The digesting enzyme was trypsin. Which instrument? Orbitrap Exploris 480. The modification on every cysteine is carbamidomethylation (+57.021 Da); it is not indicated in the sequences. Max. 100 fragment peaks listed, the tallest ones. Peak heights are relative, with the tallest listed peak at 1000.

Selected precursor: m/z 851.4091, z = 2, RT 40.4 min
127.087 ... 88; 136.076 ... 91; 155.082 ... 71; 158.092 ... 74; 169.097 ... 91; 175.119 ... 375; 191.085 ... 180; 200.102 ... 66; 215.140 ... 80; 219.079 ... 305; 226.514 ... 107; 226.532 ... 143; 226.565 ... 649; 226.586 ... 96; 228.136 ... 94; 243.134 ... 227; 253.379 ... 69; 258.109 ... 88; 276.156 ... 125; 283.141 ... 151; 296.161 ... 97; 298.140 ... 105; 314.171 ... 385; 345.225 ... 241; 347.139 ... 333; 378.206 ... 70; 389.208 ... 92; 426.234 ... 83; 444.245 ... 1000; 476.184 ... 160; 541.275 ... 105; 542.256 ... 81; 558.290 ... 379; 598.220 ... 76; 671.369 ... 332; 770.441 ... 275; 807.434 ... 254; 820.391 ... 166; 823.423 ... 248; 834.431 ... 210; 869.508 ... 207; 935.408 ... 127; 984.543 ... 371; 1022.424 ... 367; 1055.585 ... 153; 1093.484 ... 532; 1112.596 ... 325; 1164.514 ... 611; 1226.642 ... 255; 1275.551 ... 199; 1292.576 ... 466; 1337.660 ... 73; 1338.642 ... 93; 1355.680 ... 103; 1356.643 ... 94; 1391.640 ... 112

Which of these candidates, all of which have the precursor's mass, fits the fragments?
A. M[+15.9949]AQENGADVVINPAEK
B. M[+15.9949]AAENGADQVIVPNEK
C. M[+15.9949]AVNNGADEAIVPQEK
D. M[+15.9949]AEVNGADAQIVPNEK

(A)
Number of matched b and y ions: 14 for A, 3 for B, 2 for C and 2 for D.

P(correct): 99%
Interpreted peaks: 155.082 b2-64, 191.085 a2, 219.079 b2, 276.156 y2, 283.141 b3-64, 298.140 int. PAE, 314.171 int. DVV, 347.139 b3, 426.234 y4-18, 444.245 y4, 476.184 b4, 558.290 y5, 671.369 y6, 770.441 y7, 869.508 y8, 984.543 y9, 1055.585 y10, 1112.596 y11, 1226.642 y12, 1337.660 y13-18, 1338.642 y13-17, 1355.680 y13